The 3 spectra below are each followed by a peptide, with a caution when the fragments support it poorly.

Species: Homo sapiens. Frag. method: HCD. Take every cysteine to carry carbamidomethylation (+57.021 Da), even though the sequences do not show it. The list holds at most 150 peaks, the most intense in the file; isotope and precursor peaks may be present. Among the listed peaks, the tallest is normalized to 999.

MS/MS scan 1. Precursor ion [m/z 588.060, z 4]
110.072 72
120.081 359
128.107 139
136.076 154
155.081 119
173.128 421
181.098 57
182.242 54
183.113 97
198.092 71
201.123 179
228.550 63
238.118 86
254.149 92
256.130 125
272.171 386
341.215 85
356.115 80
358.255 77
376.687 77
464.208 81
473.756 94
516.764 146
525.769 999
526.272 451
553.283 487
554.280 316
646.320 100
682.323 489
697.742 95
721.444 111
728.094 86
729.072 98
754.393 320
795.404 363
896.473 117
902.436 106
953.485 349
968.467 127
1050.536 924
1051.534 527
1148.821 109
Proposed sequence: VTALTHMPTFSIPGTLESGHPR
Confidence: fairly confident, 90%
Runners-up: none
Assigned peaks: imm. H 110.072 | imm. F 120.081 | internal PG 155.081 | a2+ 173.128 | b2-H2O+ 183.113 | b2+ 201.123 | internal PGT-H2O 238.118 | b3-H2O+ 254.149 | internal PGT 256.130 | y2+ 272.171 | y10-H2O++ 516.764 | y10++ 525.769 | y10++ iso1 526.272 | y5+ 553.283 | y6+ 682.323 | b7+ 754.393 | y7+ 795.404 | y8+ 896.473 | y9+ 953.485 | y10+ 1050.536 | y10+ iso1 1051.534

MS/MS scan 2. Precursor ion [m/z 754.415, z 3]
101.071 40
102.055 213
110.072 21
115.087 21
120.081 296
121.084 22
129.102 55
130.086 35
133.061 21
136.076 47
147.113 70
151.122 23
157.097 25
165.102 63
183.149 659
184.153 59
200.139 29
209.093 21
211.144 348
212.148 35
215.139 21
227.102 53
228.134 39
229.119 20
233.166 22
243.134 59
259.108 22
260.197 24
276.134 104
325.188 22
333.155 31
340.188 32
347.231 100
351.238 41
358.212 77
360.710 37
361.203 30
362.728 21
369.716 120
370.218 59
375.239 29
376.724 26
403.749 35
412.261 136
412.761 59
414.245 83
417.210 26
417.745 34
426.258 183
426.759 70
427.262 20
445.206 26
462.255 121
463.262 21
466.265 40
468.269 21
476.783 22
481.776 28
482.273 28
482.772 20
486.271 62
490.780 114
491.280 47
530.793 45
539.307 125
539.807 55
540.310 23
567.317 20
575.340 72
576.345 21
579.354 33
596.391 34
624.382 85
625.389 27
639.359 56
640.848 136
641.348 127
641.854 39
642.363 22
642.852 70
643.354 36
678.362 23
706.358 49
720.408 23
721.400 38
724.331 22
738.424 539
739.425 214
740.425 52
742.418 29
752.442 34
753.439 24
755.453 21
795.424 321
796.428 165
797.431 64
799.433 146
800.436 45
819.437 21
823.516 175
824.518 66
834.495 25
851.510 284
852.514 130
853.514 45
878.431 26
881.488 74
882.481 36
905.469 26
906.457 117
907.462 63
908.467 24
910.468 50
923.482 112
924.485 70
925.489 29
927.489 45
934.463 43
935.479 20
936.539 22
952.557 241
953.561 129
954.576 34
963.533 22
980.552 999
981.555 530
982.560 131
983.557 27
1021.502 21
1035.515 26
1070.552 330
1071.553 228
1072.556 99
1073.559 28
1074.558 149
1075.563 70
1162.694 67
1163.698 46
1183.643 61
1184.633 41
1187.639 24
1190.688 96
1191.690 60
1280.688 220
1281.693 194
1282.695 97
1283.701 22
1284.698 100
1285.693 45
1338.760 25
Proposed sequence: VGTRPINLEPIFQGYIDSLK isolated at M+1
Confidence: fairly confident, 90%
Runners-up: none
Assigned peaks: imm. Q 101.071 | imm. E 102.055 | imm. F 120.081 | imm. F iso1 121.084 | a2+ 129.102 | y1-NH3+ 130.086 | imm. Y 136.076 | y1+ 147.113 | b2+ 157.097 | internal PI-CO 183.149 | internal PI-CO iso1 184.153 | internal IN-CO 200.139 | internal EP-H2O 209.093 | internal PI 211.144 | internal PI iso1 212.148 | internal LE-CO 215.139 | internal EP 227.102 | internal IN 228.134 | internal ID 229.119 | internal LE 243.134 | y2+ 260.197 | internal FQ 276.134 | internal PIN 325.188 | internal FQG 333.155 | internal LEP 340.188 | y3+ 347.231 | internal PIF 358.212 | b7-H2O++ 360.710 | b7-NH3++ 361.203 | b7++ 369.716 | b7++ iso1 370.218 | b4+ 414.245 | b8-NH3++ 417.745 | b8++ 426.258 | b8++ iso1 426.759 | b8++ iso2 427.262 | y4+ 462.255 | y4+ iso1 463.262 | b9-H2O++ 481.776 | b9-H2O++ iso1 482.273 | b9-H2O++ iso2 482.772 | internal PIFQ 486.271 | b9++ 490.780 | b9++ iso1 491.280 | b10-NH3++ 530.793 | b10++ 539.307 | b10++ iso1 539.807 | b10++ iso2 540.310 | internal PINLE 567.317 | y5+ 575.340 | y5+ iso1 576.345 | a6+ 596.391 | b6+ 624.382 | b6+ iso1 625.389 | y11++ 640.848 | y11++ iso1 641.348 | y11++ iso2 641.854 | internal PIFQGY 706.358 | b7-H2O+ 720.408 | b7-NH3+ 721.400 | b7+ 738.424 | b7+ iso1 739.425 | b7+ iso2 740.425 | y7+ 795.424 | y7+ iso1 796.428 | y7+ iso2 797.431 | a8+ 823.516 | a8+ iso1 824.518 | b8+ 851.510 | b8+ iso1 852.514 | b8+ iso2 853.514 | y8-H2O+ 905.469 | y8-NH3+ 906.457 | y8-NH3+ iso1 907.462 | y8-NH3+ iso2 908.467 | y8+ 923.482 | y8+ iso1 924.485 | y8+ iso2 925.489 | a9+ 952.557 | a9+ iso1 953.561 | b9-NH3+ 963.533 | b9+ 980.552 | b9+ iso1 981.555 | b9+ iso2 982.560 | b9+ iso3 983.557 | y9+ 1070.552 | y9+ iso1 1071.553 | y9+ iso2 1072.556 | y9+ iso3 1073.559 | a11+ 1162.694 | a11+ iso1 1163.698 | y10+ 1183.643 | b11+ 1190.688 | b11+ iso1 1191.690 | y11+ 1280.688 | y11+ iso1 1281.693 | y11+ iso2 1282.695 | y11+ iso3 1283.701

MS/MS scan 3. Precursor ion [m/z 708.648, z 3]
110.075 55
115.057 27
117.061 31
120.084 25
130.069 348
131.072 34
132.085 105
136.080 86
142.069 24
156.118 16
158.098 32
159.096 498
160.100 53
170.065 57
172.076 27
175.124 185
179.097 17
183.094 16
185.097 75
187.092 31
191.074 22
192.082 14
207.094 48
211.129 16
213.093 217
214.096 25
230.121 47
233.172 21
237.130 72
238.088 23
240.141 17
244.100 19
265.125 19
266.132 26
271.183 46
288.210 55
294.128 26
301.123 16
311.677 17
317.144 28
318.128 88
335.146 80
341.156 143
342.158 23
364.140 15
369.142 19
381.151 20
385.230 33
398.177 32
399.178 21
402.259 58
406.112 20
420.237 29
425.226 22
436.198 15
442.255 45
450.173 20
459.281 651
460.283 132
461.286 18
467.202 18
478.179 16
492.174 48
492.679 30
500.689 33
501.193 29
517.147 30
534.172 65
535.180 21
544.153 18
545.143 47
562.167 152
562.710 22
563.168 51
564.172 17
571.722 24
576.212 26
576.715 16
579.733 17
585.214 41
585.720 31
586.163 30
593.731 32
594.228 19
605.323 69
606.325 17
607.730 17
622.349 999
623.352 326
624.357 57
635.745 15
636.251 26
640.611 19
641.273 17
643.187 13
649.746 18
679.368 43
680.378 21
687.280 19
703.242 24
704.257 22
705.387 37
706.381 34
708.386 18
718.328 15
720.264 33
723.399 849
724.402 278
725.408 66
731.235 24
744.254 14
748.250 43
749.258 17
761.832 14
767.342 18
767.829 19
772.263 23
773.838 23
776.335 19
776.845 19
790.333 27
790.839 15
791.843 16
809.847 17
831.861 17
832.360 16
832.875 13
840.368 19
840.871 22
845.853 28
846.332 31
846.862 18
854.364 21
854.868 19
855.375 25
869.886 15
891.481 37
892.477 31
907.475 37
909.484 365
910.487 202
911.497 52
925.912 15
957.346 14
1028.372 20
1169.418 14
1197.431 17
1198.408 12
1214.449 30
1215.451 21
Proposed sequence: [Carbamyl]-HQYWPDQGCWTYGNIR
Confidence: tentative, 60%
Runners-up: something unlisted [tentative, 40%]
Assigned peaks: b9-H2O+ 1197.431